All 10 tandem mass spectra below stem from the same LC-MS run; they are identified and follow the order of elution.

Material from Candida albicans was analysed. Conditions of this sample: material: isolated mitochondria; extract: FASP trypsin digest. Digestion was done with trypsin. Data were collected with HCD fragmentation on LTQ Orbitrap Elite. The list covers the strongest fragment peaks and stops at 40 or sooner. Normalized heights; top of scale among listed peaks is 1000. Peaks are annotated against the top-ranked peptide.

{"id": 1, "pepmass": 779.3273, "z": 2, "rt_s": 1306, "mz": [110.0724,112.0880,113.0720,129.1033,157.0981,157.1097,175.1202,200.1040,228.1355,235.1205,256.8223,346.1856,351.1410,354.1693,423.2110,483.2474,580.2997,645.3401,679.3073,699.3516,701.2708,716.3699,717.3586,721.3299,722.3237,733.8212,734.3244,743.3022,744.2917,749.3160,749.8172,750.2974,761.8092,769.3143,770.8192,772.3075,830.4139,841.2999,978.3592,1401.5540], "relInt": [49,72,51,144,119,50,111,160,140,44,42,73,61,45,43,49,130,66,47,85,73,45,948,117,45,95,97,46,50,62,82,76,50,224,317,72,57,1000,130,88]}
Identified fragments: 175.1202 y1 +R | 346.1856 y4 +GGG | 483.2474 y5 +H | 580.2997 y6 +P | 717.3586 y7 +H | 1401.5540 y13 | 157.0981 b2 +GV | 228.1355 b3 +A | 841.2999 b8 | 978.3592 b9 +H | 157.1097 y1-H2O | 129.1033 a2 | 770.8192 p-NH3^2 | 235.1205 int(HP) | 110.0724 imm(H) | 112.0880 imm(R-NH3)
Top hit: GVAMNAC[+57.0215]DHPHGGGR + a sodium ion in place of a proton (+21.982 Da) (site open) (prob. 90%)

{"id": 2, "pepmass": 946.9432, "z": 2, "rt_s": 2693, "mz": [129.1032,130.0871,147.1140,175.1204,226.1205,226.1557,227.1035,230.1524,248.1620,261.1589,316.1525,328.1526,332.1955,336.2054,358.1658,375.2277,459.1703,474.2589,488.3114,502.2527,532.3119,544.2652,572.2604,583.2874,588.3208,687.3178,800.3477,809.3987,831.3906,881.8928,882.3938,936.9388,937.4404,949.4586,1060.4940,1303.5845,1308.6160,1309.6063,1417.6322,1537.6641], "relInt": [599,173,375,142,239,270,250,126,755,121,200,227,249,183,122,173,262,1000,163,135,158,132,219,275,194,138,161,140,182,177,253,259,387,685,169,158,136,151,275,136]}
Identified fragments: 147.1140 y1 +K | 248.1620 y2 +T | 474.2589 y4 +PE | 831.3906 y7 +NEN | 1537.6641 y13 | 881.8928 y15^2 +PQ | 226.1557 b2 +KP | 583.2874 b5 +QND | 800.3477 b7 +GC[+57.0215] | 1060.4940 b9 +FL | 1303.5845 b11 +NE | 1417.6322 b12 +N | 129.1032 y1-H2O | 130.0871 y1-NH3 | 230.1524 y2-H2O | 336.2054 b3-H2O | 936.9388 p-H2O^2 | 226.1205 int(PQ) | 227.1035 int(PE) | 328.1526 int(PET) | 882.3938 y15^2 M+1 | 937.4404 p-H2O^2 M+1
Top hit: KPQNDGC[+57.0215]FLNENPETK selected as M+2 (prob. 99%)
Formula: C79H123N23O29S
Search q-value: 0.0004

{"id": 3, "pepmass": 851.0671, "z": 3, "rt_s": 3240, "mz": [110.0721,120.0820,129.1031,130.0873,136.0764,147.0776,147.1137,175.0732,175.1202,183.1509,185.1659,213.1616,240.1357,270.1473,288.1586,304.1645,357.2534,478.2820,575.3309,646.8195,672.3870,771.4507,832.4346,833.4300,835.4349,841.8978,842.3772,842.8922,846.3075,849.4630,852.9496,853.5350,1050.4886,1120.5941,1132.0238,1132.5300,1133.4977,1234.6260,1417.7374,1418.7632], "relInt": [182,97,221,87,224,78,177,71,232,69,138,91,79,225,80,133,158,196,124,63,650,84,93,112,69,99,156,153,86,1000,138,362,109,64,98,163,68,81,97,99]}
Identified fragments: 147.1137 y1 +K | 357.2534 y3 +PI | 1417.7374 y12 | 1050.4886 y18^2 | 1132.0238 y19^2 +Y | 175.0732 b2 +SS | 288.1586 b3 +I | 129.1031 y1-H2O | 130.0873 y1-NH3 | 270.1473 b3-H2O | 147.0776 a2 | 110.0721 imm(H) | 120.0820 imm(F) | 136.0764 imm(Y) | 1132.5300 y19^2 M+1
Top hit: SSIYNDSNHDPTTFENKNEPIK selected as M+1 (prob. 90%)
Formula: C109H164N30O41
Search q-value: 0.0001

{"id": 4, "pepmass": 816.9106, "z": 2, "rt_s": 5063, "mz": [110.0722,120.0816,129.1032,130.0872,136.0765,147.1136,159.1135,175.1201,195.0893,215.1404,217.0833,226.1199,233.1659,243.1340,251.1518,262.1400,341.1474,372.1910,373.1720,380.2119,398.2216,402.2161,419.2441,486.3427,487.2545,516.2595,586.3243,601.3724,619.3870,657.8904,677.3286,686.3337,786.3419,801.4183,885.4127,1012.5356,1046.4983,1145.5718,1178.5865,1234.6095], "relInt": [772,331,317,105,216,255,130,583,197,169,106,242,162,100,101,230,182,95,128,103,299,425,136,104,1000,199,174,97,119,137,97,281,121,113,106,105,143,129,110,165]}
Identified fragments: 147.1136 y1 +K | 262.1400 y2 +D | 487.2545 y4 +PQ | 586.3243 y5 +V | 1234.6095 y11 | 686.3337 y12^2 +H | 398.2216 b3 +FIH | 1046.4983 b9 | 1145.5718 b10 +V | 129.1032 y1-H2O | 130.0872 y1-NH3 | 372.1910 y3-H2O | 373.1720 y3-NH3 | 380.2119 b3-H2O | 677.3286 b12-NH3^2 | 233.1659 a2 | 195.0893 int(HG) | 215.1404 int(TL) | 226.1199 int(PQ) | 251.1518 int(IH) | 341.1474 int(PQD) | 110.0722 imm(H) | 120.0816 imm(F)
Top hit: FIHGTLFDDVPQDK selected as M+1 (prob. 90%)
Formula: C75H110N18O23
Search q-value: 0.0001

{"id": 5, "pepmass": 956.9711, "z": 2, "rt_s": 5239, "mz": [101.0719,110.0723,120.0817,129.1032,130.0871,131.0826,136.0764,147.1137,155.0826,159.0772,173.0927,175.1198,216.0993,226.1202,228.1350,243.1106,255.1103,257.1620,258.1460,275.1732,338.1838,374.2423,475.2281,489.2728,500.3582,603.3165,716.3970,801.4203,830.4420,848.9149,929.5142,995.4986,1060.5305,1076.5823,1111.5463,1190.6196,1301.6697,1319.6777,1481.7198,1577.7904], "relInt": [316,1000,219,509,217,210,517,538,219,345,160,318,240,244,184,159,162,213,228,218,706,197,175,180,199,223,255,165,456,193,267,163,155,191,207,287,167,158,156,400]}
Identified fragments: 147.1137 y1 +K | 275.1732 y2 +Q | 374.2423 y3 +V | 489.2728 y4 +D | 603.3165 y5 +N | 716.3970 y6 +L | 830.4420 y7 +N | 929.5142 y8 +V | 1076.5823 y9 +F | 1190.6196 y10 +N | 848.9149 y14^2 | 159.0772 b2 +SA | 216.0993 b3 +G | 129.1032 y1-H2O | 130.0871 y1-NH3 | 257.1620 y2-H2O | 258.1460 y2-NH3 | 1301.6697 y11-NH3 | 1577.7904 y13-H2O | 131.0826 a2 | 228.1350 int(NL) | 243.1106 int(QN) | 101.0719 imm(Q) | 120.0817 imm(F) | 136.0764 imm(Y)
Top hit: SAGTNYQNFVNLNDVQK selected as M+1 (prob. 95%)
Formula: C82H126N24O29
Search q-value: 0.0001

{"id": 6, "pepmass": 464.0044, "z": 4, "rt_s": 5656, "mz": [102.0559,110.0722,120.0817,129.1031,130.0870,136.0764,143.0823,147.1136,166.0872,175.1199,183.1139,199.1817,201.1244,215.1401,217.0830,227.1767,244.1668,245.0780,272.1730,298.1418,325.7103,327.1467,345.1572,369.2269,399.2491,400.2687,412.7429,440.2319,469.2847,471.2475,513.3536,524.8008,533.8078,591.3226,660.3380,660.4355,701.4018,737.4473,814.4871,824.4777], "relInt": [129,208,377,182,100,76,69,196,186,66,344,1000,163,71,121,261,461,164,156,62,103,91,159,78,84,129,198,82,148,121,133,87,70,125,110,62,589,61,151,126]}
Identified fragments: 175.1199 y1 +R | 272.1730 y2 +P | 400.2687 y3 +K | 513.3536 y4 +L | 325.7103 y5^2 +H | 737.4473 y6 +S | 369.2269 y6^2 | 824.4777 y7 +S | 412.7429 y7^2 | 469.2847 y8^2 +L | 533.8078 y9^2 +E | 591.3226 y10^2 +D | 227.1767 b2 +LI | 471.2475 b4 +ED | 524.8008 y9-H2O^2 | 199.1817 a2 | 183.1139 int(VT-H2O) | 201.1244 int(VT) | 217.0830 int(TD) | 245.0780 int(ED) | 102.0559 imm(E) | 110.0722 imm(H)
Top hit: LIEDVTDELSSHLKPR selected as M+1 (prob. 99%)
Formula: C80H134N22O28
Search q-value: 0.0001

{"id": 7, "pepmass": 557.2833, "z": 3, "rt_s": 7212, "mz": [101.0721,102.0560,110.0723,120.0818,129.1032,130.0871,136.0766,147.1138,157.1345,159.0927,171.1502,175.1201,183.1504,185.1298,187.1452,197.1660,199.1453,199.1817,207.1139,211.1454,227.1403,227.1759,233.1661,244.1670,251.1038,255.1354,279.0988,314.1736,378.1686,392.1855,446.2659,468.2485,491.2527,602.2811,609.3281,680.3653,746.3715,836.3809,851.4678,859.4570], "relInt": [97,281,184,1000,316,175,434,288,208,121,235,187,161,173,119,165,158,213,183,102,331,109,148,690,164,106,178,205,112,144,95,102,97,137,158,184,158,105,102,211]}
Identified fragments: 147.1138 y1 +K | 244.1670 y2 +P | 602.2811 y5 +END | 836.3809 y7 +SF | 199.1453 b2 +VV | 314.1736 b3 +D | 129.1032 y1-H2O | 130.0871 y1-NH3 | 227.1403 y2-NH3 | 171.1502 a2 | 199.1817 int(LL-CO) | 227.1759 int(LL) | 251.1038 int(DY-CO) | 279.0988 int(DY) | 378.1686 int(VDY) | 392.1855 int(DYL) | 491.2527 int(VDYL) | 102.0560 imm(E) | 120.0818 imm(F) | 136.0766 imm(Y)
Top hit: VVDYLLESFENDPK selected as M+2 (prob. 90%)
Formula: C76H114N16O26
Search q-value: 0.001

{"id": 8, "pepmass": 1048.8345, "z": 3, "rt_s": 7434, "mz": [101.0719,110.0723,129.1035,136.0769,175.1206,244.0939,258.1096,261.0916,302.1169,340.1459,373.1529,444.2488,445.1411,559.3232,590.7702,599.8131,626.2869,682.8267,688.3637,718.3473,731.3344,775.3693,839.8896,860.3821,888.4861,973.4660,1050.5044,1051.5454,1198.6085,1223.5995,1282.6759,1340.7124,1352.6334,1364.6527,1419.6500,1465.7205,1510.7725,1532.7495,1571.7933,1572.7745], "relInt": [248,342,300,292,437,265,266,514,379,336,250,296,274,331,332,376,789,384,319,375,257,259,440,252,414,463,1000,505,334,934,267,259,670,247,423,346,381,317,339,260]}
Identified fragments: 175.1206 y1 +R | 559.3232 y5 | 688.3637 y6 +E | 888.4861 y8 +SL | 1051.5454 y9 +Y | 1223.5995 y11 +GD | 1352.6334 y12 +E | 1465.7205 y13 +L | 590.7702 b11^2 | 626.2869 b12^2 +A | 1364.6527 b13 +L | 682.8267 b13^2 | 718.3473 b14^2 +A | 775.3693 b15^2 +N | 839.8896 b16^2 +E | 1419.6500 b27-H2O^2 | 244.0939 int(QD) | 101.0719 imm(Q) | 110.0723 imm(H) | 136.0769 imm(Y)
Top hit: KAAEEHGQDVDALANELEGDYSLEAAEIR selected as M+1 (prob. 90%)
Formula: C132H207N37O52
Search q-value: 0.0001

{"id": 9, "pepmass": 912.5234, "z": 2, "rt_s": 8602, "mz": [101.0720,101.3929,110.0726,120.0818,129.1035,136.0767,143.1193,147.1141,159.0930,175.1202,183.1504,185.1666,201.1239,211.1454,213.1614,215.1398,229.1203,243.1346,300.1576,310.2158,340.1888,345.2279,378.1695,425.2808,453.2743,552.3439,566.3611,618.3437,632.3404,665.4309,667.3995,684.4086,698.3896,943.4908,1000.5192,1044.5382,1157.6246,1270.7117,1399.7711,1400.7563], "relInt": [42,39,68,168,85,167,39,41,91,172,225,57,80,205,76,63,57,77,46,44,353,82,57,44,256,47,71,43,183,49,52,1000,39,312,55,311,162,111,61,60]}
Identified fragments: 175.1202 y1 +R | 632.3404 y6 | 943.4908 y9 +PVD | 1044.5382 y10 +T | 1157.6246 y11 +I | 1270.7117 y12 +L | 213.1614 b2 +VL | 310.2158 b3 +P | 552.3439 b5 +LE | 665.4309 b6 +L | 185.1666 a2 | 340.1888 int(PLE) | 425.2808 int(LITP) | 453.2743 int(LPLE) | 566.3611 int(PLELI)
Top hit: VLPLELITPVDGISAER selected as M+2 (prob. 99%)
Formula: C82H140N20O26
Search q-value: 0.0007

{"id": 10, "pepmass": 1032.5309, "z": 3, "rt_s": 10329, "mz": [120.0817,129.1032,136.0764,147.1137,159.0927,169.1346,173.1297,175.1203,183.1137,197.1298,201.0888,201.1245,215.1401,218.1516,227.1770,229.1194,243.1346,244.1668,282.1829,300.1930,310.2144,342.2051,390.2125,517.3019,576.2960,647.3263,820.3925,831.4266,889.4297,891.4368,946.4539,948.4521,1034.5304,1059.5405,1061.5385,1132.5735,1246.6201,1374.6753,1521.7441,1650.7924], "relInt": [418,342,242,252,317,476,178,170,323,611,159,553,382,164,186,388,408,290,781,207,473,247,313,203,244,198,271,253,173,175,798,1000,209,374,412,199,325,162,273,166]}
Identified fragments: 175.1203 y1 +R | 390.2125 y3 +TN | 576.2960 y4 +W | 647.3263 y5 +A | 889.4297 y7 +NQ | 946.4539 y8 +G | 1059.5405 y9 +L | 243.1346 b2 +EL | 215.1401 a2 | 310.2144 int(LPV) | 120.0817 imm(F) | 136.0764 imm(Y) | 159.0927 imm(W)
Top hit: ELPVLIYAGDKDFIC[+57.0215]NWLGNQAWTNR selected as M+2 (prob. 85%)
Formula: C141H209N37O40S
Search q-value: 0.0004